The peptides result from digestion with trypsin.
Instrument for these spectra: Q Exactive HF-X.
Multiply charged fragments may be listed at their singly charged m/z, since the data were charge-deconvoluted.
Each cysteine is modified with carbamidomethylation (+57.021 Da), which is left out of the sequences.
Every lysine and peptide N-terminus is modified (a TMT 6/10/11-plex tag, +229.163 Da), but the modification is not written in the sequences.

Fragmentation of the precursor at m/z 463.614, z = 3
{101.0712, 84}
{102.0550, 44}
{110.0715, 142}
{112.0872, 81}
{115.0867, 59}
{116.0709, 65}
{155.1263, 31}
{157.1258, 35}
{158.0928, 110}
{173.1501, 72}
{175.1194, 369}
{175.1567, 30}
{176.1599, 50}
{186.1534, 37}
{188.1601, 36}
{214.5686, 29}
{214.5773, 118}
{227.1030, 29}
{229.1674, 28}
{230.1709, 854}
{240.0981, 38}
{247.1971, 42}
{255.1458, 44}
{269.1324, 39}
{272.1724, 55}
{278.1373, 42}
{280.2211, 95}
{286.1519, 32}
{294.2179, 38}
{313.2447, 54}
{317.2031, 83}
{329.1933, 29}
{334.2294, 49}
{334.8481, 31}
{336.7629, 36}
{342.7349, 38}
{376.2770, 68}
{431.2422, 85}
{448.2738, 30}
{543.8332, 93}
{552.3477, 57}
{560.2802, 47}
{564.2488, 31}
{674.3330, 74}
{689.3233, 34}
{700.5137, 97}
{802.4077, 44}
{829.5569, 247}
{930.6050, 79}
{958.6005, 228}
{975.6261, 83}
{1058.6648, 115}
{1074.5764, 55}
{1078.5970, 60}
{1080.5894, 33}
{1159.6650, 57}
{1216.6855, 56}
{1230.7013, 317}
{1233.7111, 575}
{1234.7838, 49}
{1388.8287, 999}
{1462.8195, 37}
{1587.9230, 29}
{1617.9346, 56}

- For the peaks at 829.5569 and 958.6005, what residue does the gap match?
  The spacing of 129.0436 matches glutamate (E), whose residue mass is 129.0426.

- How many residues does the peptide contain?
  The peptide is 7 residues long.

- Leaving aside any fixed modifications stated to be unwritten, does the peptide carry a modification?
  None.

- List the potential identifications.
  - KLEEQQR	99%

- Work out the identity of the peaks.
  101.0712 -> immonium Q, 102.0550 -> immonium E, 112.0872 -> immonium R-NH3, 158.0928 -> y1-NH3+, 175.1194 -> y1+, 230.1709 -> cleaved tag, 286.1519 -> y2-NH3+, 294.2179 -> b1++, 431.2422 -> y3+, 543.8332 -> b5++, 560.2802 -> y4+, 689.3233 -> y5+, 700.5137 -> b2+, 802.4077 -> y6+, 829.5569 -> b3+, 930.6050 -> a4+, 958.6005 -> b4+, 1388.8287 -> p+

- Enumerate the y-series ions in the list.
  y1, y3, y4, y5 and y6.

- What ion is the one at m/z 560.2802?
  Assignment for m/z 560.2802: y4+, i.e. the last 4 residues (EQQR), charge 1+.

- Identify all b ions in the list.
  b1, b2, b3, b4 and b5.

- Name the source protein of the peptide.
  Nucleobindin-1 (NUCB1, Q02818), residues 205 to 211 (other genes whose proteins hold it: 1).